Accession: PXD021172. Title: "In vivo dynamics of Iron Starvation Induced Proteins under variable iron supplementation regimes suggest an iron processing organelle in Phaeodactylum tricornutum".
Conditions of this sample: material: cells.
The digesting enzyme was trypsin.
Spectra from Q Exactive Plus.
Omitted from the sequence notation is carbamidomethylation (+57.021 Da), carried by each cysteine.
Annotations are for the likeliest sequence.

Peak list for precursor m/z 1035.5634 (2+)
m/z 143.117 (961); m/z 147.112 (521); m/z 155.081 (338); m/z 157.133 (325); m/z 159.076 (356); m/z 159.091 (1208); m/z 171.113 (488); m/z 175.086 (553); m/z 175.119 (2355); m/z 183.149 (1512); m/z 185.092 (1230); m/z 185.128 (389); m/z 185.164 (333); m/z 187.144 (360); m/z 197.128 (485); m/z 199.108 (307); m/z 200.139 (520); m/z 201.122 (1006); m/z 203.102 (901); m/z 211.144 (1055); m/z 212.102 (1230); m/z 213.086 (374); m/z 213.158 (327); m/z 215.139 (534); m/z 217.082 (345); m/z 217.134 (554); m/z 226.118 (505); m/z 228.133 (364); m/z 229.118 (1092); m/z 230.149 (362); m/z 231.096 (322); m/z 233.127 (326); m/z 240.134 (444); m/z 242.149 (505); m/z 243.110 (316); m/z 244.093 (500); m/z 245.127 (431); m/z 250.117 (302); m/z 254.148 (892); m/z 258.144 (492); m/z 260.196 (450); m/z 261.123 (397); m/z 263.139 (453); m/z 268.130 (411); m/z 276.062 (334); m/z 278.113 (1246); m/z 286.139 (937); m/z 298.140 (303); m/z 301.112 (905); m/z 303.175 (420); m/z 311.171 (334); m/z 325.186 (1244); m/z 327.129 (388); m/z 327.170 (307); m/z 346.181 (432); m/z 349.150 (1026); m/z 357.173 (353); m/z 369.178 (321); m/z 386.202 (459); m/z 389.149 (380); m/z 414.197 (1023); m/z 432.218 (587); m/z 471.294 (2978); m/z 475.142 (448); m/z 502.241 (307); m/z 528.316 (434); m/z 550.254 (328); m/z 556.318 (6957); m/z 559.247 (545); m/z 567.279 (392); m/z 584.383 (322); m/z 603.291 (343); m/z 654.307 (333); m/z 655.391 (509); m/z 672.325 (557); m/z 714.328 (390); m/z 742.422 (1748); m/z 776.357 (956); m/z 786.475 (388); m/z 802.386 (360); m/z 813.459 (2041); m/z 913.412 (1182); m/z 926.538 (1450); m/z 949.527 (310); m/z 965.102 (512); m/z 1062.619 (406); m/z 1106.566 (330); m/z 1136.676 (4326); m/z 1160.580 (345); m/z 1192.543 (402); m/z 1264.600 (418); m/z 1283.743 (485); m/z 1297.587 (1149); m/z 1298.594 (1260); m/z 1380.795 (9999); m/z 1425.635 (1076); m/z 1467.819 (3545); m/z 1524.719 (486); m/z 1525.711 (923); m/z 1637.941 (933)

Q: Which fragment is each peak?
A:
| m/z | ion |
|---|---|
| 143.117 | int. GL-CO |
| 157.133 | int. LA-CO |
| 159.076 | int. AS |
| 171.113 | int. GL |
| 175.119 | y1 |
| 183.149 | int. PI-CO |
| 185.092 | b2-H2O |
| 185.128 | int. LA |
| 197.128 | int. VP |
| 200.139 | int. IN-CO |
| 201.122 | int. LS |
| 203.102 | b2 |
| 211.144 | int. PI |
| 213.086 | int. TE-H2O |
| 217.134 | int. PF-CO |
| 228.133 | int. IN |
| 231.096 | int. TE |
| 240.134 | int. GLS-H2O |
| 245.127 | int. PF |
| 258.144 | int. GLS |
| 286.139 | b3-H2O |
| 325.186 | int. PIN |
| 346.181 | y3 |
| 471.294 | int. FPIL |
| 556.318 | y5 |
| 603.291 | b6 |
| 655.391 | y6 |
| 672.325 | b7-H2O |
| 742.422 | y7 |
| 813.459 | y8 |
| 926.538 | y9 |
| 1136.676 | y11 |
| 1283.743 | y12 |
| 1380.795 | y13 |
| 1467.819 | y14 |
| 1637.941 | y16 |

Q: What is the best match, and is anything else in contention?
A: TTTEGLSPFPILASVPINGR
How sure: 0.99
Also possible: none

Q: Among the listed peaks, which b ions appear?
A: b2 and b6.

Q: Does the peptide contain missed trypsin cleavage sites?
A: Zero missed sites.

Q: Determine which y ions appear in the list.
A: y1, y3, y5, y6, y7, y8, y9, y11, y12, y13, y14 and y16.

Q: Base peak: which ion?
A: The peak at m/z 1380.795 is assigned to y13, which represents the last 13 residues (PFPILASVPINGR), charge 1+.